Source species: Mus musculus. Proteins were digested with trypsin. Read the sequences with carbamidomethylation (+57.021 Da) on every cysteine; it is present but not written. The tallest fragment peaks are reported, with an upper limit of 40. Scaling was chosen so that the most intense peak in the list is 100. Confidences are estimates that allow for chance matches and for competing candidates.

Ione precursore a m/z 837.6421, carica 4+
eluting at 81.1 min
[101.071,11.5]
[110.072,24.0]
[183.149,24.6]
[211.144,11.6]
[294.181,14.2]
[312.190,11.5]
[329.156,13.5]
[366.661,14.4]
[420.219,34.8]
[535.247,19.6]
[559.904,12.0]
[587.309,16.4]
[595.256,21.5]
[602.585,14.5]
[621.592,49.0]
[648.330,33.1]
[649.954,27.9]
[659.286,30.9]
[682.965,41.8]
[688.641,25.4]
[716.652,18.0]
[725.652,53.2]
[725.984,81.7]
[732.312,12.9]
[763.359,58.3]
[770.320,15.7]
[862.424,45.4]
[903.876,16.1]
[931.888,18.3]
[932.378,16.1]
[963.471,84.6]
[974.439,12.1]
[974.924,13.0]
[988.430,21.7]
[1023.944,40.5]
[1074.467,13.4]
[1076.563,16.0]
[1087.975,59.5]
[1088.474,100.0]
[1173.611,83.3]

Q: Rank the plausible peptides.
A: RGDEHHYQCQVEHEGLAQPLTVDLDSSAR
Estimated confidence: 99%
Other candidates: none found

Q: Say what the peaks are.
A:
420.219,y4
535.247,y5
648.330,y6
763.359,y7
862.424,y8
963.471,y9
1076.563,y10
1173.611,y11
587.309,y11++
329.156,b3
595.256,b5
732.312,b6
366.661,b6++
770.320,b12++
602.585,b14+++
931.888,b15++
621.592,b15+++
988.430,b16++
659.286,b16+++
1023.944,b17++
682.965,b17+++
1087.975,b18++
725.652,b18+++
183.149,internal PL-CO
211.144,internal PL
294.181,internal PLT-H2O
312.190,internal PLT
101.071,Imm-Q
110.072,Imm-H
725.984,b18+++ isotope
1088.474,b18++ isotope

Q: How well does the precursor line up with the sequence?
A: Calculated m/z: 837.6419; error: +0.2 ppm.

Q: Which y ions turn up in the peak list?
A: y4, y5, y6, y7, y8, y9, y10 and y11.

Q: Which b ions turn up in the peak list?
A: b3, b5, b6, b12, b14, b15, b16, b17 and b18.